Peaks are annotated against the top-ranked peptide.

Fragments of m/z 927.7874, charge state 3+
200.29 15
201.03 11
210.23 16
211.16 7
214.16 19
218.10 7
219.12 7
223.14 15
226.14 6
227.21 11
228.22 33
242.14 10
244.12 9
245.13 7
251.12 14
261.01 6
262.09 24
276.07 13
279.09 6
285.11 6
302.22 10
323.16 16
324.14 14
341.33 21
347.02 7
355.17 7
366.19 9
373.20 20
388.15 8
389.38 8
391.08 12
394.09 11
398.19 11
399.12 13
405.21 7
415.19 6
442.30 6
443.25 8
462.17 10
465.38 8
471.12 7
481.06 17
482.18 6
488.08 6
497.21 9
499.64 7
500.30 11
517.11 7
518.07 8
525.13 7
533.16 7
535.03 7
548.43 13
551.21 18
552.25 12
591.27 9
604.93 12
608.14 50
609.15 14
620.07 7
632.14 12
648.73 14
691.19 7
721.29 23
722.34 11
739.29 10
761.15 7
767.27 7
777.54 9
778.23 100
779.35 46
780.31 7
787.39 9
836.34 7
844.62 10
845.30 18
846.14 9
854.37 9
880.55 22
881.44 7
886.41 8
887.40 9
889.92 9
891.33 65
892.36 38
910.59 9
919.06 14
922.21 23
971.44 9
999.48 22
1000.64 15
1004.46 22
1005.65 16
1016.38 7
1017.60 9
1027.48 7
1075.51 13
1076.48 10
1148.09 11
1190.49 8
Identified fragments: 262.09 is y2, 391.08 is y3, 551.21 is y4, 276.07 is y4²⁺, 608.14 is y5, 721.29 is y6, 891.33 is y8, 1004.46 is y9, 1075.51 is y10, 1190.49 is y11, 228.22 is b2, 887.40 is b7, 1016.38 is b8, 739.29 is b12²⁺, 854.37 is b14²⁺, 889.92 is b15²⁺, 244.12 is y2-H2O, 533.16 is y4-H2O, 323.16 is b3-H2O, 471.12 is b4-NH3, 999.48 is b8-NH3, 880.55 is b15-H2O²⁺, 778.23 is y7 or y14²⁺, 609.15 is y5 isotope, 722.34 is y6 isotope, 892.36 is y8 isotope, 1000.64 is b8-NH3 isotope, 1005.65 is y9 isotope, 1076.48 is y10 isotope
Peptide call: QVLFQDREPISYDDAIIGLGC[+57.0215]EDK
Estimated confidence: firm
Formula: C121H189N31O42S
Theoretical neutral mass: 2780.3327 Da
Share of listed intensity explained: 45%
Cleavages seen: 13 of 23
From protein: NADH dehydrogenase-like protein YutJ (yutJ, O32117)
Residues: 85-108
Organism: Bacillus subtilis
Observed mass: 2780.340 Da

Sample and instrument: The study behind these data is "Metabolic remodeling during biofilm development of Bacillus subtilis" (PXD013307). Species: Bacillus subtilis subsp. subtilis NCIB 3610 = ATCC 6051 = DSM 10. Experimental condition: strain: NCIB 3610; material: pellicle biofilm cells; time: 28 h. Digested with trypsin. Note that fragmentation was by HCD. Fragments were measured at unit resolution, so match them within 0.5 m/z.